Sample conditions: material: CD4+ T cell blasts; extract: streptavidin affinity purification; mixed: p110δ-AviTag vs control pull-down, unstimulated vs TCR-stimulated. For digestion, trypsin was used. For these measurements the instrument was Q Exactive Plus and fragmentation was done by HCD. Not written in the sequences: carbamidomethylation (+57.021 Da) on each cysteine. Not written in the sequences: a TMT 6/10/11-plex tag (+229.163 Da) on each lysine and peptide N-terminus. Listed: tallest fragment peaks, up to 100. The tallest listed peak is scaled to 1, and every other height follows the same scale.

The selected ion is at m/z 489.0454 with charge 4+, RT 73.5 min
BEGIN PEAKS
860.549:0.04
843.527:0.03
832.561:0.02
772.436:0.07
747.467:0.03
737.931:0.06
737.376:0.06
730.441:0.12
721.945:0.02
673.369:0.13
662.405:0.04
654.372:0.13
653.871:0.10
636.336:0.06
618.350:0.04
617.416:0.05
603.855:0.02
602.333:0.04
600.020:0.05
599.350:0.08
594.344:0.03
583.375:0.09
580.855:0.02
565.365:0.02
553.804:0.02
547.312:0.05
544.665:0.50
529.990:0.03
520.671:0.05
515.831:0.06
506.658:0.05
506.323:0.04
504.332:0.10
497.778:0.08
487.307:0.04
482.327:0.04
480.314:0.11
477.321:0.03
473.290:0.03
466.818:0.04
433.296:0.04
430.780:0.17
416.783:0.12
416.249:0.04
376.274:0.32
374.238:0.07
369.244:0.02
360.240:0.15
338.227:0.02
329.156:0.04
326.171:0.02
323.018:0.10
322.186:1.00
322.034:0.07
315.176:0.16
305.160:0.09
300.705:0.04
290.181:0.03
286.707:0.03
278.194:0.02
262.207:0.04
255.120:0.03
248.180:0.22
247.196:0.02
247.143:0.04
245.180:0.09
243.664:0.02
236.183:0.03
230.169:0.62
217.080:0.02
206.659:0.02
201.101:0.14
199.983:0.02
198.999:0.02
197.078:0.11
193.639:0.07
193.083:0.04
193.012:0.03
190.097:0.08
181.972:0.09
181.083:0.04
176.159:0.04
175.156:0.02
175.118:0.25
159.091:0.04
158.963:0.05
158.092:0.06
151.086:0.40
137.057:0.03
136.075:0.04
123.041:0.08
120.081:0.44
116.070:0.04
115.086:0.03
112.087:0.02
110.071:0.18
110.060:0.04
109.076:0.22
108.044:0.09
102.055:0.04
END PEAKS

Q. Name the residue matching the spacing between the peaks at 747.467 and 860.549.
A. The separation is 113.082, consistent with leucine or isoleucine (L/I) at residue mass 113.084.

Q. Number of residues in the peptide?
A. 12 amino acid residues.

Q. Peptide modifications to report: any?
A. Yes, it is modified: deamidation on Q8.

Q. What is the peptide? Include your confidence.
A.
#1 RLTFLVAQ[Deamidated]KDFR (strong)

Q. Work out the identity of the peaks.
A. y1 = 175.118, y2 = 322.186, y6++ = 497.778, y7++ = 547.312, y8++ = 603.855, b1++ = 193.639, b3++ = 300.705, b4 = 747.467, b4++ = 374.238, b5 = 860.549, b5++ = 430.780, b6++ = 480.314, b7++ = 515.831, b9+++ = 506.323, b10+++ = 544.665, y1-NH3 = 158.092, y2-NH3 = 305.160, b2-NH3 = 482.327, b3-NH3 = 583.375, b4-NH3 = 730.441, b5-NH3 = 843.527, a5 = 832.561, Q[Deamidated]KD internal = 602.333, AQ[Deamidated]KD internal = 673.369, immonium R-NH3 = 112.087, immonium F = 120.081, intact tag = 230.169, b9+++ M+1 = 506.658

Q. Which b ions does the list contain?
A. b1, b3, b4, b5, b6, b7, b9 and b10.

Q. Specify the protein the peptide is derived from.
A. Acetyl-CoA carboxylase 1 (Acaca, Q5SWU9), residues 1325 to 1336.

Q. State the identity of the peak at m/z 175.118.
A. m/z 175.118 is y1: the last residue (R), charge 1+.

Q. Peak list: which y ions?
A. y1, y2, y6, y7 and y8.